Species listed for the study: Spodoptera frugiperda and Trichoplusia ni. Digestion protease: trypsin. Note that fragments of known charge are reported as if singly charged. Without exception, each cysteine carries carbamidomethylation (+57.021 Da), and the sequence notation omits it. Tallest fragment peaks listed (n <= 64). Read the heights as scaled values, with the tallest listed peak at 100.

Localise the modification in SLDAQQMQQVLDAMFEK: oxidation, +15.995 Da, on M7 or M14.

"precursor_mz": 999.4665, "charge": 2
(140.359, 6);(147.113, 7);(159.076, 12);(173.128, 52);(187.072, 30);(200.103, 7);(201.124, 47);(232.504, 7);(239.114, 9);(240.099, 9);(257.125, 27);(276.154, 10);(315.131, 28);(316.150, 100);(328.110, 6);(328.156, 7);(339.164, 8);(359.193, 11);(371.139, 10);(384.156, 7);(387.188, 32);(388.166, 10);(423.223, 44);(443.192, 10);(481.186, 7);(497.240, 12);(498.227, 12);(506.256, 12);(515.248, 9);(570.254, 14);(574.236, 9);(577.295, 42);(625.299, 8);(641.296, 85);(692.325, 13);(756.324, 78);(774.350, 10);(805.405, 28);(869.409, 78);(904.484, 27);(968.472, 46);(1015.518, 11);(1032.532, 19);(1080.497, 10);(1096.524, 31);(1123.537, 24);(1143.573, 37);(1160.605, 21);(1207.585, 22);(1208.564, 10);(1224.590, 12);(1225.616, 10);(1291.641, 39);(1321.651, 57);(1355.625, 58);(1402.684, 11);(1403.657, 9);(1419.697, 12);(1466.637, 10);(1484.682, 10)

Localized to M14: SLDAQQMQQVLDAM(ox)FEK. M14, not M7, is consistent with y5 at 641.296, y6 at 756.324 and y7 at 869.409.

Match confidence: very high
Fragment matches:
147.11 y1
159.08 DA-CO internal
173.13 a2
187.07 DA internal
200.10 AQ internal
201.12 b2
257.13 QQ internal
276.15 y2
315.13 DAQ internal
316.15 b3
359.19 a4
387.19 b4
388.17 QQM internal
423.22 y3
497.24 b5-H2O
498.23 b5-NH3
515.25 b5
570.25 y4
577.30 y5-CH4SO
625.30 b6-H2O
641.30 y5
692.33 y6-CH4SO
756.32 y6
774.35 b7
805.41 y7-CH4SO
869.41 y7
968.47 y8
1032.53 y9-CH4SO
1096.52 y9
1207.59 y10-NH3
1224.59 y10
1291.64 y11-CH4SO
1355.63 y11
1419.70 y12-CH4SO